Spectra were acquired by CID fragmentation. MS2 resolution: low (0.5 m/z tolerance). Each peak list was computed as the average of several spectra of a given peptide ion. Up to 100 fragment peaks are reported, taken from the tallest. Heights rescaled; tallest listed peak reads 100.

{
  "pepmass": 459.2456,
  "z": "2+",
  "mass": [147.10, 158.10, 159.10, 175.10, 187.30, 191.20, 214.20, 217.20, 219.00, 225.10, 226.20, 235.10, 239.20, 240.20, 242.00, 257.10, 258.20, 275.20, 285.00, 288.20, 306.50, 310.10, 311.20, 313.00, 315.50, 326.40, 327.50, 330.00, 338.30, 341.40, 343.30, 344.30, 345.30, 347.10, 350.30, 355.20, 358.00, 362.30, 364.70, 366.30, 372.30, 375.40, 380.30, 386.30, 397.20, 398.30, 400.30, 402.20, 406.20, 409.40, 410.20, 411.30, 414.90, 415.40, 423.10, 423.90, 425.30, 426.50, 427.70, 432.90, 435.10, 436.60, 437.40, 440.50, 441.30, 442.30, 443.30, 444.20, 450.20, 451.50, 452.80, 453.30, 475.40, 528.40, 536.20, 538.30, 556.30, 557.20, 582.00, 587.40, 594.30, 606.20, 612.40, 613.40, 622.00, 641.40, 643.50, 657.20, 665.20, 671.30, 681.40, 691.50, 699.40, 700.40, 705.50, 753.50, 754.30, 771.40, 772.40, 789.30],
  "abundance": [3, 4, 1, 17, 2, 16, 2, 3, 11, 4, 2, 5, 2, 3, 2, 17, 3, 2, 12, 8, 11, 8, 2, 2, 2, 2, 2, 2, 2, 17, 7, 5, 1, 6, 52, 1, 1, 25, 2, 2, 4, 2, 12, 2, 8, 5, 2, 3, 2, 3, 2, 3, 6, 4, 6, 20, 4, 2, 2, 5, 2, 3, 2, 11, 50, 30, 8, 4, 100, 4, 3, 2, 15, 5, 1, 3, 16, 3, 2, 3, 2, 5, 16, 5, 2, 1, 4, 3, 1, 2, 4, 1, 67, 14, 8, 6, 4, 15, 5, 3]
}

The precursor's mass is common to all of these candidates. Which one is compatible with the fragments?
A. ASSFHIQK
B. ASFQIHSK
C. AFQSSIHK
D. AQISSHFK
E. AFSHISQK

Answer: E

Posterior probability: 0.99
Identified fragments: 147.10 y1, 275.20 y2, 362.30 y3, 475.40 y4, 612.40 y5, 699.40 y6, 350.30 y6++, 423.90 y7++, 443.30 b4, 556.30 b5, 771.40 b7, 681.40 y6-H2O, 341.40 y6-H2O++, 288.20 b3-H2O, 425.30 b4-H2O, 538.30 b5-H2O, 753.50 b7-H2O, 191.20 a2, 450.20 prec-H2O++, 557.20 b5 isotope, 613.40 y5 isotope, 700.40 y6 isotope, 772.40 b7 isotope